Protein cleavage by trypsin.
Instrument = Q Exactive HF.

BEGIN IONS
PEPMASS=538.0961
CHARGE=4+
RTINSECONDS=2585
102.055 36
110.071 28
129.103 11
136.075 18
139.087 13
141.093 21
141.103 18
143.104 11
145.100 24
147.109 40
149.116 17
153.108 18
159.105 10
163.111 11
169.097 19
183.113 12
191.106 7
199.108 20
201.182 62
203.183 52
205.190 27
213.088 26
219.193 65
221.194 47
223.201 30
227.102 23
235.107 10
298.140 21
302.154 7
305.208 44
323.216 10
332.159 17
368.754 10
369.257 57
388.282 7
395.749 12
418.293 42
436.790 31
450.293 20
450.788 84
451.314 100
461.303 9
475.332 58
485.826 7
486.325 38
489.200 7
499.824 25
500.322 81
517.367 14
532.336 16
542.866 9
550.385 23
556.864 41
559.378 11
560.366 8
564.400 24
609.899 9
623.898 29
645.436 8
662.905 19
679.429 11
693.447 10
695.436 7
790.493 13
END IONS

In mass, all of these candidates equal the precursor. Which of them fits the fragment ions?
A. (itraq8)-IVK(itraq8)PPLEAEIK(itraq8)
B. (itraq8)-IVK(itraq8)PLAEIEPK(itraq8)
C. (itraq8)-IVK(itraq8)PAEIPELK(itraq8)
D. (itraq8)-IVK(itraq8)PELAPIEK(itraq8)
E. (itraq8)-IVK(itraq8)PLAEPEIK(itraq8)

(itraq8)-IVK(itraq8)PAEIPELK(itraq8), listed as C. Per candidate, the matched b and y ions number 6 for A, 6 for B, 10 for C, 7 for D and 8 for E.

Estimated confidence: 0.99
Annotated peaks: y1 at 451.314; y2 at 564.400; y3 at 693.447; y4 at 790.493; y4++ at 395.749; b1 at 418.293; b2 at 517.367; b3++ at 475.332; b5++ at 559.378; b6++ at 623.898; internal PAE at 298.140; Imm-E at 102.055; whole tag at 305.208